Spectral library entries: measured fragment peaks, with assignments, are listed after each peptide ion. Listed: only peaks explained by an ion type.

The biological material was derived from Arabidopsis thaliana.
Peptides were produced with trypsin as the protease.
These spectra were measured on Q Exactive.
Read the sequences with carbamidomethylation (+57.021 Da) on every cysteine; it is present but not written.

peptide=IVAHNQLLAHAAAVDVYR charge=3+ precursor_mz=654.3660
<pre>
> 323.667 18 <b(6)-NH3++>
> 451.210 7 <internal AHNQ>
> 501.269 23 <y(9)++>
> 584.325 14 <y(11)-H2O++>
> 616.669 11 <y(17)+++>
> 663.357 18 <b(6)>
> 705.380 12 <y(13)-NH3++>
> 722.384 37 <y(6)>
> 770.917 32 <y(14)++>
> 776.451 20 <b(7)>
> 793.426 85 <y(7)>
> 839.455 23 <y(15)++>
> 864.461 100 <y(8)>
> 874.967 44 <y(16)++>
> 889.532 14 <b(8)>
> 960.571 33 <b(9)>
> 1001.525 43 <y(9)>
> 1054.531 19 <y(10)-H2O>
> 1072.562 41 <y(10)>
> 1185.643 22 <y(11)>
> 1298.729 12 <y(12)>
</pre>
How sure: very high

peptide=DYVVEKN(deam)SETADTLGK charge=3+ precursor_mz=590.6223
<pre>
> 418.269 21 <y(4)>
> 573.794 16 <y(11)-H2O++>
> 582.793 43 <y(11)++>
> 604.335 20 <y(6)>
> 638.304 24 <y(12)-H2O++>
> 647.319 27 <y(12)++>
> 696.847 52 <y(13)++>
> 746.381 56 <y(14)++>
> 834.428 15 <y(8)>
> 921.456 39 <y(9)>
> 1018.477 18 <y(10)-H2O>
> 1036.484 100 <y(10)>
> 1164.583 30 <y(11)>
</pre>
How sure: very high

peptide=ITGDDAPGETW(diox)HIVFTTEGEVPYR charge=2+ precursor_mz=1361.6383
<pre>
> 418.212 4 <y(3)-NH3>
> 435.242 12 <y(3)>
> 573.251 3 <b(6)>
> 720.373 12 <y(6)>
> 740.298 8 <internal PGETW(diox)H>
> 849.413 5 <y(7)>
> 950.462 14 <y(8)>
> 1026.989 3 <y(17)++>
> 1051.511 25 <y(9)>
> 1066.517 11 <y(18)-H2O++>
> 1075.517 93 <y(18)++>
> 1102.031 6 <y(19)-H2O++>
> 1111.036 52 <y(19)++>
> 1159.529 3 <y(20)-H2O++>
> 1168.552 17 <y(20)++>
> 1198.579 64 <y(10)>
> 1254.577 16 <y(22)++>
> 1284.558 8 <a(12)>
> 1297.647 83 <y(11)>
> 1305.096 12 <y(23)++>
> 1312.564 34 <b(12)>
> 1352.636 44 <p-H2O++>
> 1397.642 9 <a(13)>
> 1410.736 41 <y(12)>
> 1425.636 28 <b(13)>
> 1524.699 29 <b(14)>
> 1547.790 38 <y(13)>
> 1671.764 17 <b(15)>
> 1765.854 16 <y(14)>
> 1866.901 44 <y(15)>
> 2002.908 13 <b(18)>
> 2052.982 21 <y(17)>
> 2150.024 100 <y(18)>
> 2188.976 32 <b(20)>
> 2288.052 26 <b(21)>
</pre>
How sure: high

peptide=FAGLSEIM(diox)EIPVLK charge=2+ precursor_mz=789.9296
<pre>
> 456.323 64 <y(4)>
> 535.206 3 <internal EIM(diox)E>
> 569.403 9 <y(5)>
> 698.449 5 <y(6)>
> 861.478 44 <y(7)>
> 974.568 29 <y(8)>
> 1103.605 26 <y(9)>
> 1190.640 100 <y(10)>
> 1360.744 27 <y(12)>
</pre>
How sure: high